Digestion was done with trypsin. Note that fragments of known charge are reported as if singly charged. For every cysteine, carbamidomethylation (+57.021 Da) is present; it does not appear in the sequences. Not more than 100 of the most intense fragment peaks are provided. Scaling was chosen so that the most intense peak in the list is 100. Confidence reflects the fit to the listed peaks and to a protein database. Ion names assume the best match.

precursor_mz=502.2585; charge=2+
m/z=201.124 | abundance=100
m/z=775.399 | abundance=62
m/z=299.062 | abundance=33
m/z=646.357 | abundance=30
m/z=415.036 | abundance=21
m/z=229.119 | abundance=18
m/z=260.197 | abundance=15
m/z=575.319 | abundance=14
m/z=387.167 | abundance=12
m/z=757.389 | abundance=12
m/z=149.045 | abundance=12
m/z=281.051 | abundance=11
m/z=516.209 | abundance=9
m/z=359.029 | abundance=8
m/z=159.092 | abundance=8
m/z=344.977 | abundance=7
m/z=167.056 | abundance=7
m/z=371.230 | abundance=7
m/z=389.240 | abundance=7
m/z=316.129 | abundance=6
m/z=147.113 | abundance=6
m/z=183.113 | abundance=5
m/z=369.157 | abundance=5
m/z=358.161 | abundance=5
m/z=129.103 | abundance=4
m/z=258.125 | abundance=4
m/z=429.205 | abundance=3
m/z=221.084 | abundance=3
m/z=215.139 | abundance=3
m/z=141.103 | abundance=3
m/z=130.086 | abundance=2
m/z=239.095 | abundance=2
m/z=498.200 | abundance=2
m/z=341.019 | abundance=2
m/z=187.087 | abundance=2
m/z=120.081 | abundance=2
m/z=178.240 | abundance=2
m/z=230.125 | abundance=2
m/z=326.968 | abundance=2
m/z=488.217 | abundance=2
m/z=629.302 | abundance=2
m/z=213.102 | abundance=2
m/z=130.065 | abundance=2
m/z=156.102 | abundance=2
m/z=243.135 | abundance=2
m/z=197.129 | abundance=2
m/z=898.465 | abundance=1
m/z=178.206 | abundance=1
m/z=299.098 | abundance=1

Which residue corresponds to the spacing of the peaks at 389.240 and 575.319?
The gap is 186.079, which matches tryptophan (W), residue mass 186.079.

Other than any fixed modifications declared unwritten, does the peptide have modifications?
Nope.

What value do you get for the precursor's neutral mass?
Neutral mass = 2 × (m/z − 1.00728) = 1002.502 Da.

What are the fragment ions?
201.124 a2 | 775.399 y6 | 646.357 y5 | 229.119 b2 | 260.197 y2 | 575.319 y4 | 387.167 internal-EAW | 757.389 y6-H2O | 516.209 internal-EAWE | 159.092 imm(W) | 371.230 y3-H2O | 389.240 y3 | 316.129 internal-WE | 147.113 y1 | 369.157 internal-EAW-H2O | 358.161 b3 | 129.103 y1-H2O | 258.125 internal-AW | 215.139 internal-LE-CO | 130.086 y1-NH3 | 243.135 internal-LE

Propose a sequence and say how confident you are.
DLEAWELK
Confidence: very strong

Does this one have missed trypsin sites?
The peptide contains none.

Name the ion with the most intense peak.
The annotation at m/z 201.124 is a2, which stands for the first 2 residues (DL), charge 1+, minus CO.

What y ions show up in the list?
y1, y2, y3, y4, y5 and y6.